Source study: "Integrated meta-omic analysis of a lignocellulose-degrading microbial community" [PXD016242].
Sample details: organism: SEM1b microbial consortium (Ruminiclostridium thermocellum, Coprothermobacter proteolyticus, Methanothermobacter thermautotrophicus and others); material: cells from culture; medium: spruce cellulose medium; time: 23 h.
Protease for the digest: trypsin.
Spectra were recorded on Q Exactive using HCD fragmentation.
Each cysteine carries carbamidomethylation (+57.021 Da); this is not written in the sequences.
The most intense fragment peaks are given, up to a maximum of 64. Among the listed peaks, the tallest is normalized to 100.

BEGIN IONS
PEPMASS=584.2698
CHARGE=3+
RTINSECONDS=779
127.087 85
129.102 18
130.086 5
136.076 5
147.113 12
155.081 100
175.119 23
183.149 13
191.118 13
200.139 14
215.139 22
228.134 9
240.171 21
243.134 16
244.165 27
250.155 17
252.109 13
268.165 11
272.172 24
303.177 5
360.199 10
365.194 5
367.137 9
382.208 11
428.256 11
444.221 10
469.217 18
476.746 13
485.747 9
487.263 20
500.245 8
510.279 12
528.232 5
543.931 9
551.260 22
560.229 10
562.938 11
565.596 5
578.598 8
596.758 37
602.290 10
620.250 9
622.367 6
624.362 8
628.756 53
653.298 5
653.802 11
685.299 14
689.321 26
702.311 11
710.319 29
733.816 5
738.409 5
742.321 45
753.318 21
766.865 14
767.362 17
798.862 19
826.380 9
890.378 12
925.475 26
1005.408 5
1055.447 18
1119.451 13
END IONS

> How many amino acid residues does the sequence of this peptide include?
The peptide has 16 residues.

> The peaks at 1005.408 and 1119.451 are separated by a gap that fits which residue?
The separation is 114.043, consistent with asparagine (N) at residue mass 114.043.

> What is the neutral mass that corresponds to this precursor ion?
1749.788 Da, where the mass equals 3 times (m/z − 1.00728).

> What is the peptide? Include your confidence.
- GPINIHNDHSDTM(+15.99)GAR (99%)

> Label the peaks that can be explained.
b2 at 155.08; a2 at 127.09; y11(2+) at 628.76; y13(2+) at 742.32; y11-64(2+) at 596.76; y13-64(2+) at 710.32; y7-64 at 689.32; y1 at 175.12; y5 at 551.26; y7 at 753.32; a3 at 240.17; y5-64 at 487.26; y14(2+) at 798.86; y10-64 at 1055.45; y14-64(2+) isotope at 767.36; b3-18 at 250.16; internal IN-28 at 200.14; y12(2+) at 685.30; y14-64(2+) at 766.87; internal HN at 252.11; y10 at 1119.45; y8 at 890.38; precursor-64(3+) at 562.94; b3 at 268.17; b4 at 382.21; y10(2+) at 560.23; y6-64 at 602.29; y8-64 at 826.38; y11-17(2+) at 620.25; internal HND at 367.14; internal IN at 228.13; precursor-17(3+) at 578.60; y12-64(2+) at 653.30; y3 at 303.18; y9 at 1005.41; internal NIH at 365.19; y10-64(2+) at 528.23

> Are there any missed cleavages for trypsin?
Zero missed sites.